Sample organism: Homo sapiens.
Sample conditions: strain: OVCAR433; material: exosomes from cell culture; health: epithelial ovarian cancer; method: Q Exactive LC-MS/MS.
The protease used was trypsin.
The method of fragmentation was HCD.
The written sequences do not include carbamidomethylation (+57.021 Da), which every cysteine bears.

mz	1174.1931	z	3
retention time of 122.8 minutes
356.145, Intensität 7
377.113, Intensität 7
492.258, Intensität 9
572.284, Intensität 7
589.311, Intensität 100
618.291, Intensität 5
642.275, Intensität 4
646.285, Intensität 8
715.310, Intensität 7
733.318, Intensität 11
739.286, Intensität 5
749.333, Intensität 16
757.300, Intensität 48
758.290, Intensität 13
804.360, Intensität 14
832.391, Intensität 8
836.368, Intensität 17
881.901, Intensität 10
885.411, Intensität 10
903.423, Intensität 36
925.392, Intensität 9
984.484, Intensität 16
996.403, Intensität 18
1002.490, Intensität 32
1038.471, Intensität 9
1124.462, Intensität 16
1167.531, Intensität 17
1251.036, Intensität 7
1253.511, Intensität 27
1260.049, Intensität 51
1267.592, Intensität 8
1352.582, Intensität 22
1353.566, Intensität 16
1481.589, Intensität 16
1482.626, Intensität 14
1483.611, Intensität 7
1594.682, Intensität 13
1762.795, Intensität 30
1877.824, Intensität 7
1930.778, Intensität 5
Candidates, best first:
* (carb)-VSGISMDVAVPEETGQDPALEVEQCSCPPGYR: 99%
Molecular formula: C146H230N40O55S3; Calculated mass: 3519.5592 Da; Share of listed intensity explained: 72%; Species: Homo sapiens
Annotated peaks:
356.145, Intensität 7 int(PEE)
377.113, Intensität 7 n/a
492.258, Intensität 9 y4
572.284, Intensität 7 y5-NH3
589.311, Intensität 100 y5
618.291, Intensität 5 b6
642.275, Intensität 4 int(PEETGQ)
646.285, Intensität 8 n/a
715.310, Intensität 7 b7-H2O
733.318, Intensität 11 b7
739.286, Intensität 5 n/a
749.333, Intensität 16 y6
757.300, Intensität 48 n/a
758.290, Intensität 13 n/a
804.360, Intensität 14 n/a
832.391, Intensität 8 b8
836.368, Intensität 17 y7
881.901, Intensität 10 y15(2+)
885.411, Intensität 10 b9-H2O
903.423, Intensität 36 b9
925.392, Intensität 9 n/a
984.484, Intensität 16 b10-H2O
996.403, Intensität 18 y8
1002.490, Intensität 32 b10
1038.471, Intensität 9 n/a
1124.462, Intensität 16 y9
1167.531, Intensität 17 n/a
1251.036, Intensität 7 y22-H2O(2+)
1253.511, Intensität 27 y10
1260.049, Intensität 51 y22(2+)
1267.592, Intensität 8 n/a
1352.582, Intensität 22 y11
1353.566, Intensität 16 n/a
1481.589, Intensität 16 n/a
1482.626, Intensität 14 n/a
1483.611, Intensität 7 n/a
1594.682, Intensität 13 y13
1762.795, Intensität 30 y15
1877.824, Intensität 7 y16
1930.778, Intensität 5 n/a